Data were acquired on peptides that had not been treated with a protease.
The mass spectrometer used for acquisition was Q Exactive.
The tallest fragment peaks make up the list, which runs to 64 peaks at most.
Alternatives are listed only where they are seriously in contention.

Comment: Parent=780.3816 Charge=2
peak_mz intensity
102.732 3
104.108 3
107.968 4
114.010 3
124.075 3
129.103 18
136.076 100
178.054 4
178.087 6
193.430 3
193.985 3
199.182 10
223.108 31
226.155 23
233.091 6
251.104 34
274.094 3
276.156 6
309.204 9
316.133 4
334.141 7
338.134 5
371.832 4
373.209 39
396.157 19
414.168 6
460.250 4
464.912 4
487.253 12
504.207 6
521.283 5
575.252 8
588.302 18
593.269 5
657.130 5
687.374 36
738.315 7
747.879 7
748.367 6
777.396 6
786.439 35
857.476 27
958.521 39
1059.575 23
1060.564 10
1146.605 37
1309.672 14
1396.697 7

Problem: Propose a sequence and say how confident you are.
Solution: YSYSTTAVVTNPKE [0.99]

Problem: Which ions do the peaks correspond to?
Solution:
  276.156 y_2
  373.209 y_3
  487.253 y_4
  588.302 y_5
  687.374 y_6
  786.439 y_7
  857.476 y_8
  958.521 y_9
  1059.575 y_10
  1146.605 y_11
  1309.672 y_12
  1396.697 y_13
  251.104 b_2
  414.168 b_3
  521.283 y_10-H2O++
  233.091 b_2-H2O
  396.157 b_3-H2O
  223.108 a_2
  226.155 internal PK
  338.134 internal SYS
  136.076 immonium Y

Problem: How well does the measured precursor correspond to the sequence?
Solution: Against the calculated m/z of 780.3830, the error is -1.8 ppm.

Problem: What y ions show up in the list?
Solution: y2, y3, y4, y5, y6, y7, y8, y9, y10, y11, y12 and y13.

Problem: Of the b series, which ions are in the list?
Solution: b2 and b3.

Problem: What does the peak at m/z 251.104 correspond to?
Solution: The identity of the m/z 251.104 peak is b_2: the first 2 residues (YS), charge 1+.